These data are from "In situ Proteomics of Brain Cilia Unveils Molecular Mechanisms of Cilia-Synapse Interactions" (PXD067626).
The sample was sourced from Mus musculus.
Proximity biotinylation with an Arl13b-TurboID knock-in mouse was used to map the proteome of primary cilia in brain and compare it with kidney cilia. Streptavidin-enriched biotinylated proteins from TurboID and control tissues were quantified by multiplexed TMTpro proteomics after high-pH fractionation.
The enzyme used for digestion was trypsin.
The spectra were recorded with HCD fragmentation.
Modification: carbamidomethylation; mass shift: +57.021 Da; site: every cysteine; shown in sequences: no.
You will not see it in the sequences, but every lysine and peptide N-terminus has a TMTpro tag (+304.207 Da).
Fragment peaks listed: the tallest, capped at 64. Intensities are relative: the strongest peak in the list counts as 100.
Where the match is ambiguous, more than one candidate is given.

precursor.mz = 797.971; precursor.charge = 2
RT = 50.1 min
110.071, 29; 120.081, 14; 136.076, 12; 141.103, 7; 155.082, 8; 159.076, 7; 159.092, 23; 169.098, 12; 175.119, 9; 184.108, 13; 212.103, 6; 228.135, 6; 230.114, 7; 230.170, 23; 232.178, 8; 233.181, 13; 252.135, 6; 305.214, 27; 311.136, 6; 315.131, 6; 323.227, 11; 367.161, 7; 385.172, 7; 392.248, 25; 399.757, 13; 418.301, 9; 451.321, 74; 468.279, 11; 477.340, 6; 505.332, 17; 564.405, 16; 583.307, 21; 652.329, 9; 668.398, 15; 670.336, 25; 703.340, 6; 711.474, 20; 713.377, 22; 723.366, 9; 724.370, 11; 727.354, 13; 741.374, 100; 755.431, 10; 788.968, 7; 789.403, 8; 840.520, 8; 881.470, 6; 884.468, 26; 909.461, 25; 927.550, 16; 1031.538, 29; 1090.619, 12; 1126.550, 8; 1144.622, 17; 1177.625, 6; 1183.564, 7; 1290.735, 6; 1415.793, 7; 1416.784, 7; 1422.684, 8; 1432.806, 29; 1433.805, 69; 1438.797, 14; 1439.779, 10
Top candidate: SIYSEFLK (confidence 99%)
Modified residues: only the fixed ones
Formula: C63[13C]14H121N11[15N]4O20
Explained intensity: 34%
Bonds covered: 7 of 7
Protein match: 2-aminomuconic semialdehyde dehydrogenase (Aldh8a1, Q8BH00)
Organism: Mus musculus
Neutral mass: 1593.927 Da
Residues the ladder does not order: none
Annotation: 451.321: y(1), 564.405: y(2), 711.474: y(3), 840.520: y(4), 927.550: y(5), 1090.619: y(6), 392.248: b(1), 505.332: b(2), 668.398: b(3), 755.431: b(4), 884.468: b(5), 1031.538: b(6), 1144.622: b(7), 477.340: a(2), 788.968: p-H2O++, 120.081: immonium F, 136.076: immonium Y, 305.214: intact tag